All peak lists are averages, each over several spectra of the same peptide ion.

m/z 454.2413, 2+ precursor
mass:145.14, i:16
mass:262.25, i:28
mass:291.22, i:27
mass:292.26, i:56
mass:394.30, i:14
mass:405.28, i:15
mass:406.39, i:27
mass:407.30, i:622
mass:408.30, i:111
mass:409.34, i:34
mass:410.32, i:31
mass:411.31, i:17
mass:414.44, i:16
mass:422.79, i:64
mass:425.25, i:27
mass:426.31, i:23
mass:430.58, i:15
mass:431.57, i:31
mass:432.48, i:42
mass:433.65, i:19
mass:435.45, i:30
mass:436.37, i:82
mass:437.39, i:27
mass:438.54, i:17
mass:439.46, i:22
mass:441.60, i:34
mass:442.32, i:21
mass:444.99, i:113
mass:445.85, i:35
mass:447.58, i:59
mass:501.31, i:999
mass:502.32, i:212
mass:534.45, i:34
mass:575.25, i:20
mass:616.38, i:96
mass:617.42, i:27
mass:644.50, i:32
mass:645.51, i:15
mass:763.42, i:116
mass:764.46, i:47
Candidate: (itraq4)-FDPATGR
Confidence: 80%
Runners-up: nothing close
Peaks accounted for: 292.26 b_1 | 407.30 b_2 | 408.30 b_2 13C | 444.99 precursor-H2O++ | 501.31 y_5 | 502.32 y_5 13C | 616.38 y_6 | 617.42 y_6 13C

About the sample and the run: Sample species: Arabidopsis thaliana. Fragmented using CID. Fragments were measured at unit resolution, so match them within 0.5 m/z.